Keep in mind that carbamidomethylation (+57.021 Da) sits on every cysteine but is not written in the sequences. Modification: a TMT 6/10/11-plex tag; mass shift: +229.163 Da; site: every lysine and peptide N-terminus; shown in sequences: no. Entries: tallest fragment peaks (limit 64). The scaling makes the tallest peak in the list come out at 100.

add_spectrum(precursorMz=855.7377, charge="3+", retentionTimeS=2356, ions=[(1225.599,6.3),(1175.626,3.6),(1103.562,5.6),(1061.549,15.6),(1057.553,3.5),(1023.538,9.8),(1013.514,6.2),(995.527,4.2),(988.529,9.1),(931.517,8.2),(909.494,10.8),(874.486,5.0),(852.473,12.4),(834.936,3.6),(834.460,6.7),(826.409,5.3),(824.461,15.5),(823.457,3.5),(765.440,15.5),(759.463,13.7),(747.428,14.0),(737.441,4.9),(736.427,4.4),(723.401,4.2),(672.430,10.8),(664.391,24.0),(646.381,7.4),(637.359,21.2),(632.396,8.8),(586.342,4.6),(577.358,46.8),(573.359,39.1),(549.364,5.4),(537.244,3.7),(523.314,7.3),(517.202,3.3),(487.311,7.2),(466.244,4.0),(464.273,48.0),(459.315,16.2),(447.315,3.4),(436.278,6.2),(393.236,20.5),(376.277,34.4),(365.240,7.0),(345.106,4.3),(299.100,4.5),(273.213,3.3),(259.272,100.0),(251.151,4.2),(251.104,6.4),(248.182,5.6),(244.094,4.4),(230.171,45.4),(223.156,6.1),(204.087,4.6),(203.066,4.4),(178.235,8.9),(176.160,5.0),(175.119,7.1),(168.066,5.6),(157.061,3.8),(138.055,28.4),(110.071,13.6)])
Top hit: YAISTSGNSDSSNGGDSVNM(ox)K
Match confidence: highly likely
Formula: C98[13C]8H171N27[15N]2O42S | Precursor error: -6.0 ppm | Species: Bacillus subtilis
Peak identities: 230.171 cleaved tag | 365.240 a1+ | 376.277 y1+ | 393.236 b1+ | 436.278 a2+ | 459.315 y2-CH4SO+ | 464.273 b2+ | 523.314 y2+ | 549.364 a3+ | 573.359 y3-CH4SO+ | 577.358 b3+ | 637.359 y3+ | 646.381 b4-H2O+ | 664.391 b4+ | 672.430 y4-CH4SO+ | 736.427 y4+ | 737.441 a5+ | 747.428 b5-H2O+ | 759.463 y5-CH4SO+ | 765.440 b5+ | 823.457 y5+ | 834.460 b6-H2O+ | 852.473 b6+ | 874.486 y6-CH4SO+ | 909.494 b7+ | 931.517 y7-CH4SO+ | 988.529 y8-CH4SO+ | 1023.538 b8+ | 1225.599 b10+

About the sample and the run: The sample was sourced from Bacillus subtilis PY79. Recorded for this sample: strain: PY79; material: mature spores; extract: high pH reversed-phase peptide fraction; fraction: 1. Digestion: trypsin. These spectra were measured on Orbitrap Fusion.